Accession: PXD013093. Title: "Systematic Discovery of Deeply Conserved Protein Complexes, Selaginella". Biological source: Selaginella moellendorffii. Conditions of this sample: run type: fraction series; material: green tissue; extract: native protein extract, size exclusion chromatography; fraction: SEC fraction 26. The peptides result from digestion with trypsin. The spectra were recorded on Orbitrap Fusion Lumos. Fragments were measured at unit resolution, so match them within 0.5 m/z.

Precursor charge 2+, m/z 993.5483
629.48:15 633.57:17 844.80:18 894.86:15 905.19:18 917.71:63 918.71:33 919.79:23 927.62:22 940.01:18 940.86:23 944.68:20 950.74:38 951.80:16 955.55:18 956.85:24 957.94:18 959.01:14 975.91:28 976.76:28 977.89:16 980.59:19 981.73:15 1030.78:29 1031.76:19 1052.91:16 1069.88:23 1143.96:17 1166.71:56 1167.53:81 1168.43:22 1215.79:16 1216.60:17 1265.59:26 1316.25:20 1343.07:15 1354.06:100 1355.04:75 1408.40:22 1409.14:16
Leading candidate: LYNELPLLLGQEESIVR [0.90]
Molecular formula: C90H148N22O28
Calculated monoisotopic mass: 1985.0833 Da
Precursor mass error: -0.7 ppm
Matched intensity: 40%
Bonds covered: 4 of 16
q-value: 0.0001
Protein match: Thiamine pyrophosphokinase (SELMODRAFT_235596, D8SZC8)
Location: 54-70
Species: Selaginella moellendorffii
Interpreted peaks:
mz,ion
917.71,y8
1030.78,y9 +L
1143.96,y10 +L
1354.06,y12 +PL
633.57,b5
956.85,b8 +PLL
1069.88,b9 +L
1052.91,b9-NH3
918.71,y8 13C
957.94,b8 13C
1031.76,y9 13C
1355.04,y12 13C